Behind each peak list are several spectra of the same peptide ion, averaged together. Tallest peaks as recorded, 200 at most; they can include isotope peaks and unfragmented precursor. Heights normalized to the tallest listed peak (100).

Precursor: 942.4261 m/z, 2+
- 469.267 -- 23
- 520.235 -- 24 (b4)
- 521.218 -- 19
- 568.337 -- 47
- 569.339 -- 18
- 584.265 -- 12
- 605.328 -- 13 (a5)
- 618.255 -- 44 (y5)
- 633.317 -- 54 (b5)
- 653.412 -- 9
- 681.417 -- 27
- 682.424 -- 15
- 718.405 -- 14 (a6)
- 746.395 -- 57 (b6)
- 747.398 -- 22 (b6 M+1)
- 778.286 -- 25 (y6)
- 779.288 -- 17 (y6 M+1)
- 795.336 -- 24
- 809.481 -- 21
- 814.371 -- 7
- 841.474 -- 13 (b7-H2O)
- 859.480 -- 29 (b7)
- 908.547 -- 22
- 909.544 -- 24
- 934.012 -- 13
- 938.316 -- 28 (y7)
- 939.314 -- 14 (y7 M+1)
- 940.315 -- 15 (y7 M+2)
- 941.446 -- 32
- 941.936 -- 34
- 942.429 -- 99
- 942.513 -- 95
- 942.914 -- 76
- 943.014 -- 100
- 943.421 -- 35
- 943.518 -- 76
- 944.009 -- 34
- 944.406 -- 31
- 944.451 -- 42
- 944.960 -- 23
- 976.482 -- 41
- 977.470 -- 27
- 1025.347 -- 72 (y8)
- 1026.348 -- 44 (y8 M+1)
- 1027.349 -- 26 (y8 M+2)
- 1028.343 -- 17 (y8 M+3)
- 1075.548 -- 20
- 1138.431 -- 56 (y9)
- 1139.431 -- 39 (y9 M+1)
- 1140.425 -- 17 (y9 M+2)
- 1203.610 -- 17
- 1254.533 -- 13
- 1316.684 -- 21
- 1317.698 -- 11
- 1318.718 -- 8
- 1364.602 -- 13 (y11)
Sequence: EQVYLLLSC(cam)C(cam)PC(cam)EGR - 0.99
Matched intensity: 37% | Cleavages seen: 7 of 14 | Residues the ladder does not order: E1-Y4, P11-R15

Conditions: Organism(s): Zea mays. Frag. method: CID.